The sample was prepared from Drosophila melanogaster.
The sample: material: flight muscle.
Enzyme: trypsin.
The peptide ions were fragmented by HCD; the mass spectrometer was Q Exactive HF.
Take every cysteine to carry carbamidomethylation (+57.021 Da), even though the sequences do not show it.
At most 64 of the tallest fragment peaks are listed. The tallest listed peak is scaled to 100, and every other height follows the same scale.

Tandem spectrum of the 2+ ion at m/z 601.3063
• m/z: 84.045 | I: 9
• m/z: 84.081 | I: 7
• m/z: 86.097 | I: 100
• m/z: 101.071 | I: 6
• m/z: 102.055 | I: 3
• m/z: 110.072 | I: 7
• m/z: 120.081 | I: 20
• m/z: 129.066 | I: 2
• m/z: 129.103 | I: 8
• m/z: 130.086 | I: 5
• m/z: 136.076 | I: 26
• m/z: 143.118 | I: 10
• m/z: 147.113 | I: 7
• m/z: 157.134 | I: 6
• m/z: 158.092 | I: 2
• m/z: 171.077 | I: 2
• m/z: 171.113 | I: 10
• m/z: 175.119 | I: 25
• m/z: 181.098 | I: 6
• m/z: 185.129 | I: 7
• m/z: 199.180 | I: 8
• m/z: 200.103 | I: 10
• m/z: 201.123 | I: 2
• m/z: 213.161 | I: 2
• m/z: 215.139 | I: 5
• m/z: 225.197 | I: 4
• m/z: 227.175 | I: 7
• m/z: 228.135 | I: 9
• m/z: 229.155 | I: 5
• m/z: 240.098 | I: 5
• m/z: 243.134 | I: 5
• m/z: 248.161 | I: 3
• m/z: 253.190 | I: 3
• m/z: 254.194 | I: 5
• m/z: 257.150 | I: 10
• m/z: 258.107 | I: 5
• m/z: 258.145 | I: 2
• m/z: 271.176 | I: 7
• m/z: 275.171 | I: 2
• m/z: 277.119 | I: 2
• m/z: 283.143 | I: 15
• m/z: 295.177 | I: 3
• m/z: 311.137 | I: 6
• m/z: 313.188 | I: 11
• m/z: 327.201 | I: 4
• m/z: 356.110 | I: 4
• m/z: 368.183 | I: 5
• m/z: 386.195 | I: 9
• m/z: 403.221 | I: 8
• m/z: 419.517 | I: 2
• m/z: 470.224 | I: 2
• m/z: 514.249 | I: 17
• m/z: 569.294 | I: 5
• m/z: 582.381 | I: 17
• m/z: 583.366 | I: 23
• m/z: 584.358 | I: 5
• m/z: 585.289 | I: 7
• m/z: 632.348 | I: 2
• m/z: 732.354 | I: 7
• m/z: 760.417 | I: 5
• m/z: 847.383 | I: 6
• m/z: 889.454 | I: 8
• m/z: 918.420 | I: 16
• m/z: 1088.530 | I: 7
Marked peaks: 84.081 = imm K-17 | 86.097 = imm L/I | 120.081 = imm F | 129.103 = y1-18 | 130.086 = y1-17 | 136.076 = imm Y | 143.118 = a2 | 147.113 = y1 | 171.113 = b2 | 248.161 = y2 | 569.294 = y5 | 732.354 = y6 | 847.383 = y7 | 918.420 = y8 | 1088.530 = y10
Top hit: IGIADYSSFTK, 99%
PTMs: none
Formula: C55H84N12O18
Calculated monoisotopic mass: 1200.6027 Da
Precursor mass error: -3.8 ppm
Share of listed intensity explained: 42%
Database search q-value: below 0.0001
Source protein: FI22513p1 (Pdpr, Q9W4K8)
Location: 554-564
Precursor neutral mass: 1200.598 Da
Residues the ladder does not order: S7-F9